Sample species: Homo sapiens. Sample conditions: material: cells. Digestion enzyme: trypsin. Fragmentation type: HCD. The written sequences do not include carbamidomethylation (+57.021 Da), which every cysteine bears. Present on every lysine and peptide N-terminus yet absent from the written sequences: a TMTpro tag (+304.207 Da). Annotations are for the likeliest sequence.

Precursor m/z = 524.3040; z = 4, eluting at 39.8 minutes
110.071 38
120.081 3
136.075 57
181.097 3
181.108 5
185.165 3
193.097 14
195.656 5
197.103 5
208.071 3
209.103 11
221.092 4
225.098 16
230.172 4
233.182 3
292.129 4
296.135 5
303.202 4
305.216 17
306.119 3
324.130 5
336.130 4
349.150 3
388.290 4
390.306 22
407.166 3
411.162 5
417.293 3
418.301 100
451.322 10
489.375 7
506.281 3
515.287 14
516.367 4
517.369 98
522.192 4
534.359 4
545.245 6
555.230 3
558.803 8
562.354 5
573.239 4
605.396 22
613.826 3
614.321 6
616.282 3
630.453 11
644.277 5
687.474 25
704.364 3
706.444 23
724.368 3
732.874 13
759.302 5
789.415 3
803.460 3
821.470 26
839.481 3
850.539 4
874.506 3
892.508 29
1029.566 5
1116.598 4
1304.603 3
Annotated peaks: {"y1": 451.322, "y2": 534.359, "y3": 605.396, "y3²⁺": 303.202, "y4": 706.444, "y5": 821.470, "y6": 892.508, "y7": 1029.566, "y7²⁺": 515.287, "y8": 1116.598, "y8²⁺": 558.803, "y10²⁺": 704.364, "y11²⁺": 732.874, "y12²⁺": 789.415, "b1": 418.301, "b2": 517.369, "b3": 630.453, "b4": 687.474, "b5": 850.539, "y5-H2O": 803.460, "y6-H2O": 874.506, "y7-H2O²⁺": 506.281, "y9-H2O²⁺": 613.826, "y9-NH3²⁺": 614.321, "y11-NH3²⁺": 724.368, "a1": 390.306, "a2": 489.375, "int HA-CO": 181.108, "int GY-CO": 193.097, "int SH-CO": 197.103, "int HA": 209.103, "int GY": 221.092, "int SH": 225.098, "int YQ": 292.129, "int SHA": 296.135, "int HAD": 324.130, "int GYQ": 349.150, "int SHAD": 411.162, "imm H": 110.071, "imm Y": 136.075, "cleaved tag": 305.216}
Candidate: IVIGYQSHADTAT[Dehydrated]K (highly likely)
Modifications: dehydration on T13; Molecular formula: C82[13C]14H154N20[15N]4O27; Explained intensity: 88%; Bonds covered: 13 of 13; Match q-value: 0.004; Species: Homo sapiens